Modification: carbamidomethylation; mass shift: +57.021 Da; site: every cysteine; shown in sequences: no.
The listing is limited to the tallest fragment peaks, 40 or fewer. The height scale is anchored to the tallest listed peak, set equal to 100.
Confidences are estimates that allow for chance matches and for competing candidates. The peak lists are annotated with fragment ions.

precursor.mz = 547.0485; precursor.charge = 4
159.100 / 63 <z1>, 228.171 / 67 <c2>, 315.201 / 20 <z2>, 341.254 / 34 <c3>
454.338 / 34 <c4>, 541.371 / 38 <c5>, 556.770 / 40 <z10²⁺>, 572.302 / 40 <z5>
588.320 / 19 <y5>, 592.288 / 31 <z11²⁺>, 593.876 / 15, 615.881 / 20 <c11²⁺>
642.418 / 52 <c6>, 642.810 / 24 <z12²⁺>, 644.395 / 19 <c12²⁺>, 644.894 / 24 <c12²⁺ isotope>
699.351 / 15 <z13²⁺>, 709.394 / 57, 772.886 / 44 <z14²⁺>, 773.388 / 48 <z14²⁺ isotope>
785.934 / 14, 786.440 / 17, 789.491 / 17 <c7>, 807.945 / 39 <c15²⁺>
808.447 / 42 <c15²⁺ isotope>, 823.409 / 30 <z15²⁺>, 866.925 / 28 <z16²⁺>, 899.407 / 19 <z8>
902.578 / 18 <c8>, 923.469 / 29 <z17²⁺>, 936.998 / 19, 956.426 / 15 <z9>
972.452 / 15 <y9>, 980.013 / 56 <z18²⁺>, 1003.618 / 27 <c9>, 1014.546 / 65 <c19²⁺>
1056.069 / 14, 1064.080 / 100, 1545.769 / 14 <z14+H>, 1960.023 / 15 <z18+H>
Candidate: IPILSTFLTARGDPDDAARR
ID confidence: 0.99
Modifications: none
Elemental formula: C95H157N29O30
Share of listed intensity explained: 82%
Backbone bonds with an ion: 14 of 19
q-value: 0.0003
Protein match: Neurochondrin (Ncdn, Q9Z0E0)
Taxon: Mus musculus
Precursor neutral mass: 2184.165 Da
Order taken from the database: I1-P2, D13-D15, D16-A18

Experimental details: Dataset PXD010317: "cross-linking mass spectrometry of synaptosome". The specimen is from Mus musculus. The sample: run type: fraction series; strain: C57BL/6; material: hippocampus; extract: synaptosome fraction; treatment: DSSO cross-linking; fraction: SCX fraction 17. The digest was prepared with trypsin. MS/MS on LTQ Orbitrap Elite, fragmentation by ETD.